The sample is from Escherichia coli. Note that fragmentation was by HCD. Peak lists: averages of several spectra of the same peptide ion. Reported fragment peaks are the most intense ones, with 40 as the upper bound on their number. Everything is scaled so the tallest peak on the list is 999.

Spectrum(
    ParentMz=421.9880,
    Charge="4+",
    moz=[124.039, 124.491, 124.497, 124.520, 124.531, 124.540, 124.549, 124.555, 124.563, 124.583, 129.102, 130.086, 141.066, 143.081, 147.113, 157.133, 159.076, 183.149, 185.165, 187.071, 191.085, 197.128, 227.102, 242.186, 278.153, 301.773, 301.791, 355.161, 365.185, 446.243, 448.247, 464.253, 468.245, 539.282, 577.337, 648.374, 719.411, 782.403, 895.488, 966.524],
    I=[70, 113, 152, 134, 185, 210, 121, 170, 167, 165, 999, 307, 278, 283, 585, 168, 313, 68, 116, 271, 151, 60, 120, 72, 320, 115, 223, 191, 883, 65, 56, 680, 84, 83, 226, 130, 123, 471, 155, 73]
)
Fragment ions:
* 129.10 = y1-H2O+
* 365.19 = y3+
* 464.25 = y4+
* 147.11 = y1+
* 782.40 = b7+
* 278.15 = y2+
* 159.08 = a2+
* 130.09 = y1-NH3+
* 143.08 = int(AA)
* 187.07 = b2+
* 577.34 = y5+
* 355.16 = int(PEQ)
* 895.49 = b8+
* 648.37 = y6+
* 719.41 = y7+
* 227.10 = int(PE)
* 468.25 = int(PEQL)
* 539.28 = int(PEQLA)
* 966.52 = b9+
* 242.19 = int(LK)
* 446.24 = y4-H2O+
* 448.25 = b8++
Candidates:
1) GELKPEQLAAALVSMK - 99%
Formula: C74H129N19O23S | Protein: Bifunctional protein TrpGD (trpGD, P00904) | Location: 228-243